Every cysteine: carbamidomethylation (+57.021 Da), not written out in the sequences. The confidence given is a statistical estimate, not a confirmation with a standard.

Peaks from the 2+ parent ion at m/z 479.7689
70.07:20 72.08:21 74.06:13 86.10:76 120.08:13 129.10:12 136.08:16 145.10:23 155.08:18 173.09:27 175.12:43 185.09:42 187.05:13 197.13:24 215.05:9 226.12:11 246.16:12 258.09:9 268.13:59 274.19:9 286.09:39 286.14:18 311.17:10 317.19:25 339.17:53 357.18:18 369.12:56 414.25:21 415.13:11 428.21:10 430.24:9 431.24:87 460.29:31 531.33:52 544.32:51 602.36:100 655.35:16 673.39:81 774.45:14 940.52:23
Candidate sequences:
1) (ac)-AATAAASVVR: 99%
PTMs: acetylation on the N-terminus
Theoretical neutral mass: 957.5243 Da
Precursor mass error: -1.1 ppm
Precursor neutral mass: 957.523 Da
Order taken from the database: A1-A2, S7-V8
Peak assignments:
mz,ion
175.12,y1
274.19,y2
460.29,y4
531.33,y5
602.36,y6
673.39,y7
774.45,y8
185.09,b2
286.14,b3
357.18,b4
428.21,b5
414.25,y9-H2O^2
268.13,b3-H2O
339.17,b4-H2O
145.10,int(AT-CO)
155.08,int(AT-H2O)
173.09,int(AT)
72.08,V immonium
74.06,T immonium

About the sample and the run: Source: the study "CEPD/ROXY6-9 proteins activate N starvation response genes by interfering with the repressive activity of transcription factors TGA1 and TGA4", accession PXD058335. The sample analysed here came from Arabidopsis thaliana. Roots labeled with 150 µM biotin for 1 h; streptavidin bead enrichment of biotinylated proteins, SDS-PAGE in-gel trypsin digest, C18 StageTip cleanup; nanoLC-MS/MS on Q Exactive HF, DDA top10 HCD. Recorded for this sample: strain: Col-0; material: root; treatment: biotin 150 µM, 1 h; extract: streptavidin pull-down of biotinylated proteins. Digest: trypsin. The peptides were measured on Q Exactive HF. The peak lists were processed by MaxQuant, which moves fragments of known charge to their 1+ m/z.